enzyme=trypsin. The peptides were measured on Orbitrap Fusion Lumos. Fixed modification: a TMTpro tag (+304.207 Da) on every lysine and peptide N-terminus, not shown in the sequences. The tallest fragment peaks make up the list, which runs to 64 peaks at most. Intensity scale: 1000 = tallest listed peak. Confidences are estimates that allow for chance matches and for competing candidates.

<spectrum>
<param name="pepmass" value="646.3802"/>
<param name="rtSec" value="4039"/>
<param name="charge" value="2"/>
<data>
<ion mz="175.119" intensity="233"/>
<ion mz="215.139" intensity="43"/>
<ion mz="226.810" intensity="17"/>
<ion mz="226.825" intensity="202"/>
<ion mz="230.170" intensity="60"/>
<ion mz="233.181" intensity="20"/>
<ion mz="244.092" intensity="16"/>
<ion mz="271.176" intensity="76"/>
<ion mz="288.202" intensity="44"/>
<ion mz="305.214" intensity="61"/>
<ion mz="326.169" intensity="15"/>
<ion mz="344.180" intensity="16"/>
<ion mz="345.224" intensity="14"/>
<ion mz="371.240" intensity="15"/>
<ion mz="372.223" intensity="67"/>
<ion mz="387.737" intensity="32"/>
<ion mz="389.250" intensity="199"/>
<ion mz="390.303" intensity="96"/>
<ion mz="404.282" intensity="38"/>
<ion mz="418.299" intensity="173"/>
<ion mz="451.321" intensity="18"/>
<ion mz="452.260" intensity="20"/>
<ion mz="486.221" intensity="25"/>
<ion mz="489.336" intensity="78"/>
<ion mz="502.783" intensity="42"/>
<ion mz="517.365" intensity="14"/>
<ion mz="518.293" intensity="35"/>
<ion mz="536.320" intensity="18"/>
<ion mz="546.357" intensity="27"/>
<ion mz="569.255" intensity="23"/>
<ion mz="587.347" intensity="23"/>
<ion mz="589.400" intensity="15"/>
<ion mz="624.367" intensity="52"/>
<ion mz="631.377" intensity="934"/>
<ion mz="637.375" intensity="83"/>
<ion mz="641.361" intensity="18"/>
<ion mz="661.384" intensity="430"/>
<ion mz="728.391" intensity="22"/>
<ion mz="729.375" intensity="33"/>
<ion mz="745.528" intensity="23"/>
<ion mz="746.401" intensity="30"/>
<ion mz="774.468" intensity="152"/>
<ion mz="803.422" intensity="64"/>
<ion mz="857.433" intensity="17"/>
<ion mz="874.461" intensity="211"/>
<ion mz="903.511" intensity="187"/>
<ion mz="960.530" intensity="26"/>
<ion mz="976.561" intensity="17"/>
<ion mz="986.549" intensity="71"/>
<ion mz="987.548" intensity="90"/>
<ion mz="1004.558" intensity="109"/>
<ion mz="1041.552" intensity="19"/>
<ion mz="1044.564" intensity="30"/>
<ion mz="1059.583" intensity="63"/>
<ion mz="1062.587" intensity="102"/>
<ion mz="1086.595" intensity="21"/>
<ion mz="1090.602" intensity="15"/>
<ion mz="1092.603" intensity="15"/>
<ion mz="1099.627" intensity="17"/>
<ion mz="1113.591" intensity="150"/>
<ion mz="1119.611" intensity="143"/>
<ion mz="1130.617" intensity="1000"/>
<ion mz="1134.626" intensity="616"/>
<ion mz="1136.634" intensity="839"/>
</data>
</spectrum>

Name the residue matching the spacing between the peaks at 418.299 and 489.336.
Gap: 71.037 | Match: alanine (A) | Residue mass: 71.037

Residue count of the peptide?
A total of 9 residues.

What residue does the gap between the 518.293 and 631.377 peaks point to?
The difference is 113.084, which corresponds to leucine or isoleucine (L/I), residue mass 113.084.

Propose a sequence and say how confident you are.
LAGDLETLR
Chance of being right: 99%

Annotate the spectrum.
y5 (631.377); b4 (661.384); y1 (175.119); y8 (874.461); y3 (389.250); b6 (903.511); b1 (418.299); b5 (774.468); b7 (1004.558); a1 (390.303); prec-H2O^2+ (637.375); b2 (489.336); y2-NH3 (271.176); b7-H2O (986.549); y3-NH3 (372.223); y7 (803.422); tag ion (305.214); y2 (288.202); TL internal (215.139); y4 (518.293); y6-NH3 (729.375); y6 (746.401); b3 (546.357); y6-H2O (728.391); b8-H2O (1099.627); y8-NH3 (857.433); a7 (976.561); AGD internal (244.092); LET internal (344.180); y3-H2O (371.240); LET-H2O internal (326.169)